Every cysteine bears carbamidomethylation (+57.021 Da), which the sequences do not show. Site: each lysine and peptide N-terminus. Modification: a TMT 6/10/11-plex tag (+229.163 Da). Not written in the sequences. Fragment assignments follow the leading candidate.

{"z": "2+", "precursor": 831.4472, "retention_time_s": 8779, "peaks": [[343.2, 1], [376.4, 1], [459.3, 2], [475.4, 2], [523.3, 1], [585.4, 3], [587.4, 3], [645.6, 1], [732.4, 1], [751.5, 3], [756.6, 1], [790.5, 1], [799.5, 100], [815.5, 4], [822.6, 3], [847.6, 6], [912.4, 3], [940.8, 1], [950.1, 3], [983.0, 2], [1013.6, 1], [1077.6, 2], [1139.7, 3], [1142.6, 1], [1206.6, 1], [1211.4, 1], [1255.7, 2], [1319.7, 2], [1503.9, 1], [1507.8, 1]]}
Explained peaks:
* 847.6 = b5
* 815.5 = y4
* 912.4 = y5-H2O
* 585.4 = b3
* 1139.7 = b7
* 822.6 = p-H2O++
* 1319.7 = y8
* 1077.6 = y6
* 376.4 = y1
Top candidate: ILEFDYEM[Oxidation]K (confidence 0.99)
Modified residues: oxidation on M8
Mass error: +0.6 ppm
Cleavages seen: 5 of 8
Protein match: Sister chromatid cohesion protein DCC1 (DSCC1, Q9BVC3)
Protein's organism: Homo sapiens
Neutral mass: 1660.880 Da

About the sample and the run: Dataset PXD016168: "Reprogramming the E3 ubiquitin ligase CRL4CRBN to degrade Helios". The origin of the sample is Homo sapiens. Proteins were subjected to digestion with trypsin. Setup: Orbitrap Fusion Lumos, CID. Fragment masses are of low resolution, good to about 0.5 m/z.